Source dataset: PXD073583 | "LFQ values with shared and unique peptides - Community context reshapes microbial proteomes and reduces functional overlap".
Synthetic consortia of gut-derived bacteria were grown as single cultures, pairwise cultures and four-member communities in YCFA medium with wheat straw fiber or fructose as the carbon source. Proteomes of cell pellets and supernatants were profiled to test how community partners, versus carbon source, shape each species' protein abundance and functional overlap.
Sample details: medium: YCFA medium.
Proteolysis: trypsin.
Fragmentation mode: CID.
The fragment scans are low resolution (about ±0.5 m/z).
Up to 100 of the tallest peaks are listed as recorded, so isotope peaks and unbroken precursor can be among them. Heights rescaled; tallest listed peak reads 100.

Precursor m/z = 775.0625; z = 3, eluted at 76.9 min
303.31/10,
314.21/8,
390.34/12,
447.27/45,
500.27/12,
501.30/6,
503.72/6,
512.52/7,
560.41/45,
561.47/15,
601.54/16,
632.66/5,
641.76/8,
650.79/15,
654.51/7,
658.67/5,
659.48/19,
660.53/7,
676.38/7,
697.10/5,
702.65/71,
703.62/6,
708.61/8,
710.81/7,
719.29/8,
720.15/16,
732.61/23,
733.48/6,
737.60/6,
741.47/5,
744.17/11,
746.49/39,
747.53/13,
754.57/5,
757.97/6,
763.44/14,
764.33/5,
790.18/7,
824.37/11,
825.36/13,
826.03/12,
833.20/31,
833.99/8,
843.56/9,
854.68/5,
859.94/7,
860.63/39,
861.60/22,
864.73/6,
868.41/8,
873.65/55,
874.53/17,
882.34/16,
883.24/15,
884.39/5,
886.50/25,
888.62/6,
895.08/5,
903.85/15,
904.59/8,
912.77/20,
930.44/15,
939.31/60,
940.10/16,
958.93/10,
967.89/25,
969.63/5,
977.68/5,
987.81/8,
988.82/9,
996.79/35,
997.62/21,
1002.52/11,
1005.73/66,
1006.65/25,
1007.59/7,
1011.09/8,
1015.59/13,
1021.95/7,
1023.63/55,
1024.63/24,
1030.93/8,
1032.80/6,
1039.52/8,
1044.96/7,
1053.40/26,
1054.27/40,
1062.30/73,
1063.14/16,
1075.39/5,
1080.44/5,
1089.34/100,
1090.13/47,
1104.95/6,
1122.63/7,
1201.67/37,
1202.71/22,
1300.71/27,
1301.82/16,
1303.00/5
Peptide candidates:
* SIIGEGSEIEGEVYNSVIGSGVK	very strong, 99%
Monoisotopic mass: 2322.1591 Da; Precursor mass error: +2.8 ppm; Protein: Glucose-1-phosphate adenylyltransferase (glgC, A0A1M5XXM6); Protein positions: 294-316
Assignments: 303.31 y3, 314.21 b3, 390.34 y4, 447.27 y5, 500.27 b5, 560.41 y6, 561.47 y6 iso1, 601.54 b12²⁺, 650.79 b13²⁺, 659.48 y7, 660.53 y7 iso1, 732.61 b14²⁺, 746.49 y8, 747.53 y8 iso1, 833.20 b16²⁺, 843.56 y9-NH3, 860.63 y9, 861.60 y9 iso1, 868.41 b9-H2O, 873.65 b17-H2O²⁺, 886.50 b9, 912.77 y18²⁺, 939.31 b18²⁺, 967.89 b19²⁺ or y19-H2O²⁺, 1005.73 y20²⁺, 1011.09 b20²⁺, 1015.59 b10, 1023.63 y10, 1024.63 y10 iso1, 1062.30 y21²⁺, 1089.34 b22²⁺, 1122.63 y11, 1201.67 b12, 1202.71 b12 iso1, 1300.71 b13, 1301.82 b13 iso1